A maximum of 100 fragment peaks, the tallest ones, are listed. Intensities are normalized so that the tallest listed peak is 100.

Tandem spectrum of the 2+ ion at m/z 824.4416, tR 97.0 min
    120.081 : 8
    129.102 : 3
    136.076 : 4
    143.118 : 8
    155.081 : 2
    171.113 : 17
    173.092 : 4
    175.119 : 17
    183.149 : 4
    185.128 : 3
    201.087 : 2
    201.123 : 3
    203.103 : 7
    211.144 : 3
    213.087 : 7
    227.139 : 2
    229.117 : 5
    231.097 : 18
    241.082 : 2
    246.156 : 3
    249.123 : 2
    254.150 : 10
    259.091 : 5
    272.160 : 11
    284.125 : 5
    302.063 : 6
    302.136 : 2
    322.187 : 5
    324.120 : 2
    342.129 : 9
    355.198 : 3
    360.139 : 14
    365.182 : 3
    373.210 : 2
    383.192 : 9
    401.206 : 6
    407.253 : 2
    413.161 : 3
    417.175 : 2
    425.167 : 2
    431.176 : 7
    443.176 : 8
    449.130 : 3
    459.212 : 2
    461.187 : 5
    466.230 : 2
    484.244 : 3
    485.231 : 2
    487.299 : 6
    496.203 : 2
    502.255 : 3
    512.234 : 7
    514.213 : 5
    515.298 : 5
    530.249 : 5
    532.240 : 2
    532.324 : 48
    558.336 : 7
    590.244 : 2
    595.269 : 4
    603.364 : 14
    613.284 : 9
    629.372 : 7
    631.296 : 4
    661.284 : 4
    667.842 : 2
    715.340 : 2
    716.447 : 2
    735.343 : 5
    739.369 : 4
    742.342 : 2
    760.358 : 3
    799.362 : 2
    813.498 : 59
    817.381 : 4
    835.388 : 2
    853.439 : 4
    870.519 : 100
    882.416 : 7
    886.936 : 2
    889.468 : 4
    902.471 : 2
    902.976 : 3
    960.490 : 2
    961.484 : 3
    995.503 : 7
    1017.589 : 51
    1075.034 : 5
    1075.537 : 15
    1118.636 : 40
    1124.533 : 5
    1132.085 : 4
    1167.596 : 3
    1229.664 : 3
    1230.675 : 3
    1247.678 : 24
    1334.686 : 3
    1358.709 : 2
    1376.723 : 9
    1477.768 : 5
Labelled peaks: 175.119 y1 +R | 322.187 y2 +F | 532.324 y4 +PL | 603.364 y5 +A | 716.447 y6 +L | 813.498 y7 +P | 407.253 y7²⁺ | 870.519 y8 +G | 1017.589 y9 +F | 1118.636 y10 +T | 1247.678 y11 +E | 1376.723 y12 +E | 1477.768 y13 +T | 171.113 b2 +VA | 272.160 b3 +T | 401.206 b4 +E | 530.249 b5 +E | 631.296 b6 +T | 835.388 b8 +FG | 515.298 y4-NH3 | 1229.664 y11-H2O | 1358.709 y12-H2O | 254.150 b3-H2O | 383.192 b4-H2O | 512.234 b5-H2O | 613.284 b6-H2O | 760.358 b7-H2O | 143.118 a2 | 373.210 a4 | 155.081 GP internal | 173.092 AT internal | 183.149 PL-CO internal | 185.128 LA internal | 203.103 TE-CO internal | 211.144 PL internal | 213.087 TE-H2O internal | 231.097 TE internal | 241.082 EE-H2O internal | 249.123 TF internal | 259.091 EE internal | 284.125 ATE-H2O internal | 302.136 ATE internal | 342.129 TEE-H2O internal | 360.139 TEE internal | 431.176 ATEE internal | 461.187 TEET internal | 120.081 imm F | 1230.675 y11-H2O M+1
Best match: VATEETFGPLAPLFR
Certainty: 0.99
PTMs: none; Monoisotopic mass: 1646.8668 Da; Backbone bonds with an ion: 12 of 14; Taxon: Paracoccus denitrificans; Observed mass: 1646.869 Da

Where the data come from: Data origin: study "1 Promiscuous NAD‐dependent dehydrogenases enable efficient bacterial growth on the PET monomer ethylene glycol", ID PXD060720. Sample origin: Paracoccus denitrificans SD1. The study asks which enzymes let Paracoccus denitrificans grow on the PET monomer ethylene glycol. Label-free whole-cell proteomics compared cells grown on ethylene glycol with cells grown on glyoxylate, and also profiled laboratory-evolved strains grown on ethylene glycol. The sample: material: cells. Enzyme used for proteolysis: trypsin. Acquired on Orbitrap Exploris 480 with HCD.